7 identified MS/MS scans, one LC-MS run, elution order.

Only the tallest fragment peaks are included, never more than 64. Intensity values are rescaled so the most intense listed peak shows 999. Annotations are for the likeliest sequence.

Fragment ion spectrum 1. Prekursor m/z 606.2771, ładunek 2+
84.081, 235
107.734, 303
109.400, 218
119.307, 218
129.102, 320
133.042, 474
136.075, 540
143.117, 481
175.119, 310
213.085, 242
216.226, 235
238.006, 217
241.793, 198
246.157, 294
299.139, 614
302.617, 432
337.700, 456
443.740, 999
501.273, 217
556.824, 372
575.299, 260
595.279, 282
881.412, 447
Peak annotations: y1 +R (175.119), y2 +A (246.157), y5 +SFD (595.279), y8 +GQT (881.412), a2 (143.117), Imm-C(cam) (133.042)
Putative IDs: {"AVC(+57.02)GQTSFDAR": "90%"}
Mass error: -0.3 ppm
Bonds covered: 4 of 10
Order not fixed by the main ion series: A1-C3, G4-T6, S7-D9

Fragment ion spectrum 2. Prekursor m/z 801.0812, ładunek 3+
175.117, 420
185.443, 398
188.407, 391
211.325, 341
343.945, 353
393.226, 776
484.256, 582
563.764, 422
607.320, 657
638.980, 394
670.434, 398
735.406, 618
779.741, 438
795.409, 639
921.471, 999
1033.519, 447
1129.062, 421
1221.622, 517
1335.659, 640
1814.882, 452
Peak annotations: y1 +R (175.117), y3 +FA (393.226), y5 +VD (607.320), y6 +K (735.406), y8 +AD (921.471), y12 (1221.622), y13 +N (1335.659), b8 2+ (484.256), prec-CH4SO 3+ (779.741), prec-NH3 3+ (795.409)
Putative IDs: {"KAHLM(+15.99)EIQVNGGSVADKVDFAR": "90%"}
Mass error: -0.1 ppm
Bonds covered: 8 of 21
Order not fixed by the main ion series: K1-Q8, G11-V14, A15-D16, V18-D19, F20-A21

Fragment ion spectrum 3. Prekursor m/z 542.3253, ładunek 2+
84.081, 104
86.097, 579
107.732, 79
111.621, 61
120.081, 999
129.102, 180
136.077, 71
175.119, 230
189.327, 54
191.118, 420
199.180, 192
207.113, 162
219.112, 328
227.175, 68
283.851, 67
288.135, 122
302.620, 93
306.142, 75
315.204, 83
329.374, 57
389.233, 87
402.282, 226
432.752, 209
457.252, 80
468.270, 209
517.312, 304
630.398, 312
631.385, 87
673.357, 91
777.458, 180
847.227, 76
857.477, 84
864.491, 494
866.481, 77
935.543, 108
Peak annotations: y3 +PAK (315.204), y7 (673.357), y9 +AL (857.477), b2 +LI (227.175), y1-H2O (129.102), a2 (199.180), Imm-K-NH3 (84.081), Imm-L/I (86.097)
Putative IDs: {"LIALGAETPAK": "90%"}
Mass error: +2.3 ppm
Bonds covered: 3 of 10
Order not fixed by the main ion series: A3-L4, G5-T8, P9-K11

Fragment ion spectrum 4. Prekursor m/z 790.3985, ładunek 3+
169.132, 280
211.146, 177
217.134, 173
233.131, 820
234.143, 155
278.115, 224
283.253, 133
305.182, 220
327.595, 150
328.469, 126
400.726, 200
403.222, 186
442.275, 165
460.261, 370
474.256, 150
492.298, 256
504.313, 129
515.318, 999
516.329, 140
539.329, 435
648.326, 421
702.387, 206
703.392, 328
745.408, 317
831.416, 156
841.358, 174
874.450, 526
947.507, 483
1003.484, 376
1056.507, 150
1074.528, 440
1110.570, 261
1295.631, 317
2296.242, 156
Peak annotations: y2 +SK (234.143), y3 +A (305.182), y5 +PL (515.318), y7 +TE (745.408), y8 +E (874.450), y9 +E (1003.484), y10 +A (1074.528), b5 (492.298), b7 +PN (703.392), b8 2+ +P (400.726), b9 +F (947.507), b9 2+ (474.256), b10 +Y (1110.570), b12 +NA (1295.631), b12 2+ (648.326), y10-H2O (1056.507), internal PL (211.146), internal YN (278.115)
Putative IDs: {"VALAHPNPFYNAAEETEPLASK": "99%"}
Mass error: +1.6 ppm
Bonds covered: 12 of 21
Order not fixed by the main ion series: V1-H5, P6-N7, N11-A12, T16-E17, P18-L19, S21-K22

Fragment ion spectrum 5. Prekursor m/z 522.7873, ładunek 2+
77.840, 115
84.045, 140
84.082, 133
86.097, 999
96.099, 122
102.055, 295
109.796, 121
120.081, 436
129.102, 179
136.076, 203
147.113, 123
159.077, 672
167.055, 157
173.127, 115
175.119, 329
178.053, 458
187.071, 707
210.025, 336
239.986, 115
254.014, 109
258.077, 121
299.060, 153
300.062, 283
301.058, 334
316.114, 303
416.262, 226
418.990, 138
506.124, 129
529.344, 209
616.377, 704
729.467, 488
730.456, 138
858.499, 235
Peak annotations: y1 +R (175.119), y3 +LQ (416.262), y4 +L (529.344), y5 +S (616.377), y6 +L (729.467), y7 +E (858.499), b2 +DA (187.071), b3 +E (316.114), a2 (159.077), Imm-E-H2O (84.045), Imm-L/I (86.097), Imm-E (102.055)
Putative IDs: {"DAELSLLQR": "99%"}
Mass error: -1.0 ppm
Bonds covered: 6 of 8
Order not fixed by the main ion series: D1-A2, L7-Q8

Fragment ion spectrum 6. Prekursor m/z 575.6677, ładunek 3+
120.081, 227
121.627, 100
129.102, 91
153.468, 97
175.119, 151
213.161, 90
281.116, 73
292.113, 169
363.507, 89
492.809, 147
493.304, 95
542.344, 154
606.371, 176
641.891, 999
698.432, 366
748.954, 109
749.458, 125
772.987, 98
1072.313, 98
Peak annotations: y1 +R (175.119), y8 2+ (492.809), y9 2+ +V (542.344), y10 2+ +Q (606.371), y11 2+ +A (641.891), y12 2+ +L (698.432), y13 2+ +T (748.954), internal VL (213.161), y13 2+ iso1 (749.458)
Putative IDs: {"GGNTLAQVLIAWGLRR": "90%"}
Mass error: -1.9 ppm
Bonds covered: 7 of 15
Order not fixed by the main ion series: G1-N3, L9-R15

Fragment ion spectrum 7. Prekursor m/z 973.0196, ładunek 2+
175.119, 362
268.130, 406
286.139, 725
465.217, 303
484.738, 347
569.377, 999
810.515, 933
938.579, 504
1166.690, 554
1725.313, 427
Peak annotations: y1 +R (175.119), y5 (569.377), y8 +GAL (810.515), y9 +Q (938.579), y11 +DL (1166.690), b3 +(+42.01)-ATA (286.139), b3-H2O (268.130)
Putative IDs: {"(+42.01)-ATAYTQTDLQGALPLIAR": "90%"}
Mass error: -3.6 ppm
Bonds covered: 6 of 17
Order not fixed by the main ion series: A1-A3, Y4-T7, D8-L9, G11-L13, P14-A17

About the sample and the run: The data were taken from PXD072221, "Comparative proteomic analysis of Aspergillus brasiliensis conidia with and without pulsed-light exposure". In terms of species, the sample is from Aspergillus brasiliensis CBS 101740. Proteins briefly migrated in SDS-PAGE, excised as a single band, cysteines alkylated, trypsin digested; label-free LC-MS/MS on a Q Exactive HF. Conditions of this sample: strain: CBS 101740; material: conidia; treatment: pulsed light; dose: 1.24 J/cm2. The protease here was trypsin. The mass spectrometer used for acquisition was Q Exactive HF.